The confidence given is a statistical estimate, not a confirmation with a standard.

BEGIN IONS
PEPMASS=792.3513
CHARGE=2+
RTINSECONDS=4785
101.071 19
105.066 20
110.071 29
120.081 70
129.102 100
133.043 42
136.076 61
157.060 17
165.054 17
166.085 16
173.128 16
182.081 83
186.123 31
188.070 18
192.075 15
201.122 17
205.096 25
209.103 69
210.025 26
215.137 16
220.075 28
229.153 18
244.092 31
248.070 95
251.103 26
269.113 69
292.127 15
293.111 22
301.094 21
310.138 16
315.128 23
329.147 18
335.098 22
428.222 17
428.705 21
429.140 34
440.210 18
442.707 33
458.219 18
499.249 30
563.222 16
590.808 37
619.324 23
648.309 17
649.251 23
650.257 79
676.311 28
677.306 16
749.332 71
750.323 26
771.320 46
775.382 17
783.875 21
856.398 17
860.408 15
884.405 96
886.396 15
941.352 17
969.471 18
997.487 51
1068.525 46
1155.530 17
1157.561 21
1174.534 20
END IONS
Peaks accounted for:
182.081: y1
269.113: y2
429.140: y3
209.103: b2
771.320: b7
884.405: b8
442.707: b8^2
997.487: b9
499.249: b9^2
1068.525: b10
251.103: y2-H2O
335.098: int. SC[+57.0215]S
563.222: int. PMYGN
676.311: int. PMYGNI
110.071: imm. H
133.043: imm. C(cam)
136.076: imm. Y
Ranking:
1) AHPMYGNILASC[+57.0215]SY (prob. 0.99)
Modifications: carbamidomethylation on C12; Theoretical neutral mass: 1582.6908 Da; Precursor mass error: -1.8 ppm; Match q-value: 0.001; Protein match: Protein SEC13 homolog (SEC13, P55735); Protein's organism: Homo sapiens; Order taken from the database: A1-H2, P3-N7

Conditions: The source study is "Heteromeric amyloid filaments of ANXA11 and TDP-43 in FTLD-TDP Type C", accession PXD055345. This sample is of Homo sapiens origin. Recorded for this sample: material: prefrontal cortex, sarkosyl-insoluble filament extract; clinical group: FTLD-TDP type C; extract: sarkosyl-insoluble, chymotrypsin digest; fraction: 2. The proteins underwent chymotrypsin digestion. The instrument in this experiment was Q Exactive Plus; ions were fragmented by HCD.